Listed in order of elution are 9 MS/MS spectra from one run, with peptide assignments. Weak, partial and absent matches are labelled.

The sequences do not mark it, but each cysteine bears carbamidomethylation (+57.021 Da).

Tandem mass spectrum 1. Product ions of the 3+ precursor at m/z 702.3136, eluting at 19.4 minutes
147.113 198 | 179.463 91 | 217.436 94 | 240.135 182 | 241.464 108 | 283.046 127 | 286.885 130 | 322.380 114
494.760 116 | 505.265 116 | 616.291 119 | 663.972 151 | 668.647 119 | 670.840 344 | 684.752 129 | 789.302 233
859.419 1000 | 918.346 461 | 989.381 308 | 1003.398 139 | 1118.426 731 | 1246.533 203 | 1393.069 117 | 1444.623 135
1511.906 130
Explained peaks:
147.113  y1
505.265  y5
859.419  y8
663.972  y18+++
789.302  b7
918.346  b8
989.381  b9
1118.426  b10
1246.533  b11
616.291  y6-NH3
Best hit: N(+0.98)GDRSEEEAEKPEQSAAEK 85%; alternatively other 15%
Theoretical neutral mass: 2103.9192 Da | Mass error: -0.1 ppm | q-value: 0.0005 | Residues the ladder does not order: G2-E7, P12-Q14, S15-E18

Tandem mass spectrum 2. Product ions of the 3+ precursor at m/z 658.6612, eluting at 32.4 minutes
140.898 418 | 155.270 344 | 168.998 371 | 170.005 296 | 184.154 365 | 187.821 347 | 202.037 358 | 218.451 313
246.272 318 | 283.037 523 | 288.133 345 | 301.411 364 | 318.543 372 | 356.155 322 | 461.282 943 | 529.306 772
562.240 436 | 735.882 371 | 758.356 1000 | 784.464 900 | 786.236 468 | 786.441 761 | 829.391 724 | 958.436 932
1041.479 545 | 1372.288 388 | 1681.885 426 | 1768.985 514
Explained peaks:
461.282  y4
786.441  y7
562.240  b6
758.356  b8
829.391  b9
958.436  b10
1041.479  b11-H2O
Best hit: VN(-17.03)GNHGPVAETEEPVTGRK 20%; alternatively VNGN(-17.03)HGPVAETEEPVTGRK 20%; alternatively other 60%
Positional isomers that this scan does not fully resolve.

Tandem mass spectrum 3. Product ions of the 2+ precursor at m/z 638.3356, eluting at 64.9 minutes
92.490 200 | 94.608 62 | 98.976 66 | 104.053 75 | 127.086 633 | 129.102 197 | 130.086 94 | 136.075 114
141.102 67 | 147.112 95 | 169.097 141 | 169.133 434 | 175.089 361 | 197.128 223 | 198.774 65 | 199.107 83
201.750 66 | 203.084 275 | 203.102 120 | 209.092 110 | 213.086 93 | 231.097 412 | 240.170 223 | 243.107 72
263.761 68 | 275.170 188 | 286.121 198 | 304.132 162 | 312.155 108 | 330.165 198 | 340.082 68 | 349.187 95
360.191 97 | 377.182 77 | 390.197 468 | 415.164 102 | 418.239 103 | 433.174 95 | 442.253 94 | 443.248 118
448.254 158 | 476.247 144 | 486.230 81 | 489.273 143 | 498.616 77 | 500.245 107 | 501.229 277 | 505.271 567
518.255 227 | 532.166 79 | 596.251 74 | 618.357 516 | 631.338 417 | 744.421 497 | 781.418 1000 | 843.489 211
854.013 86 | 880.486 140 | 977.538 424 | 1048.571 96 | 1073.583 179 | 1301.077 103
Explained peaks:
147.112  y1
275.170  y3
390.197  y4
518.255  y5
631.338  y6
744.421  y7
843.489  y8
1073.583  y10
203.084  b2
304.132  b3
433.174  b4
129.102  y1-H2O
130.086  y1-NH3
501.229  y5-NH3
286.121  b3-H2O
415.164  b4-H2O
175.089  a2
312.155  int. TEV-H2O
330.165  int. TEV
443.248  int. TEVL
104.053  imm(M)
Best hit: AMTEVLLQN(+0.98)GAK 99%
Theoretical neutral mass: 1274.6540 Da | Mass error: +2.0 ppm | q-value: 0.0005 | Residues the ladder does not order: A1-M2, G10-A11

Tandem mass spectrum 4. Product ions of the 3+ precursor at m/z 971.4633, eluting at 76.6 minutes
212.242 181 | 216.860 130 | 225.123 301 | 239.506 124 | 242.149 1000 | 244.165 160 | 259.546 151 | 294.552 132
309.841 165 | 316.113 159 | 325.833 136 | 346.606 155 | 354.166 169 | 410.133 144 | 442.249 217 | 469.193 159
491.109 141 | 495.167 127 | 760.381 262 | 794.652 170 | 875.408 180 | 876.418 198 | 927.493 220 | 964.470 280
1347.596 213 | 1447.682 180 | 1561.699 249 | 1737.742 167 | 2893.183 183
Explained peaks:
244.165  y2
760.381  y7
875.408  y8
1347.596  y12
1561.699  y14
964.470  y18++
242.149  b2
225.123  b2-NH3
316.113  int. EEG
876.418  y8 M+1
Best hit: LQIEEGAEDPVAVDVSEQQN(+0.98)GSEDKPK 90%
Theoretical neutral mass: 2911.3571 Da | Mass error: +3.8 ppm | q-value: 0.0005 | Residues the ladder does not order: L1-Q2, I3-D9, P10-V13, D14-V15, S16-Q19, G21-K25, P26-K27

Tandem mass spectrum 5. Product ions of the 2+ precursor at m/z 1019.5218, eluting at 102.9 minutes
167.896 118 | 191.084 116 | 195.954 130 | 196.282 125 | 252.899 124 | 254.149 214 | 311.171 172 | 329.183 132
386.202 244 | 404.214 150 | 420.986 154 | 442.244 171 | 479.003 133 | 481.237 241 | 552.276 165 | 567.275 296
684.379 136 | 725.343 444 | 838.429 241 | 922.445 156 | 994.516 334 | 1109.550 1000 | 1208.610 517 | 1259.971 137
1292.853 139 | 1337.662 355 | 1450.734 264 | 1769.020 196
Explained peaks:
404.214  y3
567.275  y4
725.343  y6
838.429  y7
994.516  y9
1109.550  y10
1208.610  y11
1337.662  y12
1450.734  y13
386.202  y3-H2O
254.149  b3-H2O
329.183  int. GGTL
Best hit: LASTGGTLEVN(+0.98)GVLSAYEQK 90%
Theoretical neutral mass: 2037.0266 Da | Mass error: +1.2 ppm | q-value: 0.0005 | Residues the ladder does not order: L1-T7, G12-V13, S15-A16, E18-K20

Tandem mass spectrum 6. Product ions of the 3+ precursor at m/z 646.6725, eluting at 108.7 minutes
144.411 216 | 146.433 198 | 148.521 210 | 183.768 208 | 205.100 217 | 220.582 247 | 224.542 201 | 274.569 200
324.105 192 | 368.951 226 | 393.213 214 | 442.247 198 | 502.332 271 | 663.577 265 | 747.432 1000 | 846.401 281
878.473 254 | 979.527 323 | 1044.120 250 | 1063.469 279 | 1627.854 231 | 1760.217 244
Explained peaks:
502.332  y4
747.432  y7
878.473  y8
979.527  y9
846.401  b8
Best hit: KGGEMIETLTMGSTTLIR 90%
Theoretical neutral mass: 1936.9962 Da | Mass error: -0.3 ppm | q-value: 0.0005 | Residues the ladder does not order: K1-T8, G12-T14, T15-R18

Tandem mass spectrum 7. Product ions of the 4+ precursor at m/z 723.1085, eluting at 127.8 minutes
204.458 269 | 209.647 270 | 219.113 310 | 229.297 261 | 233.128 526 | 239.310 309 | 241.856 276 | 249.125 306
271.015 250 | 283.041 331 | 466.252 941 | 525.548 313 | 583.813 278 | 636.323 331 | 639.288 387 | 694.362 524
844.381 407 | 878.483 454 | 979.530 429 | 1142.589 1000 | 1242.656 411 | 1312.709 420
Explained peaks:
466.252  y4
694.362  y6
878.483  y8
979.530  y9
1142.589  y10
1312.709  y12
639.288  b6-NH3
219.113  int. FA
Best hit: WGVNAQPYSGSPANFAVYTAIVEPHGR picked at isotope +1 60%; alternatively other 40%

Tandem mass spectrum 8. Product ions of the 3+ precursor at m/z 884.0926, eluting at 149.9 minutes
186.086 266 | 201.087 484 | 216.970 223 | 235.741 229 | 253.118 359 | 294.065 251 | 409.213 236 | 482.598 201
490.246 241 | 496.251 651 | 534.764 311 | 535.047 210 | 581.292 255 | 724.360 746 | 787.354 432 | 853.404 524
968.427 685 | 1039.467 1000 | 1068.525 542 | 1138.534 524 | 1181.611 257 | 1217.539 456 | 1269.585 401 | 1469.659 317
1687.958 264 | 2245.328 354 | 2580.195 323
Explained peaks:
253.118  y2
409.213  y3
496.251  y4
724.360  y6
853.404  y7
968.427  y8
1039.467  y9
1138.534  y10
1269.585  y11
1469.659  y13
186.086  b2
1068.525  b12
1181.611  b13
201.087  int. AE
Best hit: NAPSPAATSSLAIAEMVADEVESRFS 90%
Theoretical neutral mass: 2649.2592 Da | Mass error: -1.2 ppm | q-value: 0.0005 | Residues the ladder does not order: N1-A2, P3-A12, A14-E15, V21-E22, F25-S26

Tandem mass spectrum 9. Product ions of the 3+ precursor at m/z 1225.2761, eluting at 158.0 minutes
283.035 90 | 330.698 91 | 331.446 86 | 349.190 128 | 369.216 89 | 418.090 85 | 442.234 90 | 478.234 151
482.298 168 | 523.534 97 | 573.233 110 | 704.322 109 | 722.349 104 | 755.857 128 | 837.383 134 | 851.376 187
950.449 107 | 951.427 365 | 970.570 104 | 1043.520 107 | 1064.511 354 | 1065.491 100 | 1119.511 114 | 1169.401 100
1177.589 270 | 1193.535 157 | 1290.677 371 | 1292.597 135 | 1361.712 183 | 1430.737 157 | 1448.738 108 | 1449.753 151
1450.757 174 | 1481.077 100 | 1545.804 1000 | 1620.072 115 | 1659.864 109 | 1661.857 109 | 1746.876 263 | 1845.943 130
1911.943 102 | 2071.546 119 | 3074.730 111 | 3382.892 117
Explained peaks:
349.190  y3
478.234  y4
837.383  y7
951.427  y8
1064.511  y9
1177.589  y10
1290.677  y11
1361.712  y12
1448.738  y13
1545.804  y14
1659.864  y15
1746.876  y16
1845.943  y17
851.376  b8
950.449  b9
1065.491  b10
1193.535  b12
1292.597  b13
1430.737  y13-H2O
704.322  b7-H2O
482.298  int. PSALL
1449.753  y13 M+1
1450.757  y13 M+2
Best hit: TFDSSALEVDAGVFAM(+15.99)GLVSNPSALLINDMLEMAK picked at isotope +1 90%
Theoretical neutral mass: 3671.7773 Da | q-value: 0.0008 | Residues the ladder does not order: T1-E8, A11-G12, F14-L18, D29-L31, M33-K35

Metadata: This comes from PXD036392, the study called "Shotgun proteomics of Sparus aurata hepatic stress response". Sampled organism(s): Sparus aurata. Label-free shotgun proteomics of gilthead seabream liver to characterise the hepatic stress response. Three separate trials (overcrowding, repeated net handling with air exposure, and hypoxia) each compared a control group with a challenged group in triplicate tanks, with two fish sampled per tank. Recorded for this sample: material: liver; trial: overcrowding; time: 54 days. Enzymatic digestion was performed using trypsin. Instrument for these spectra: Q Exactive.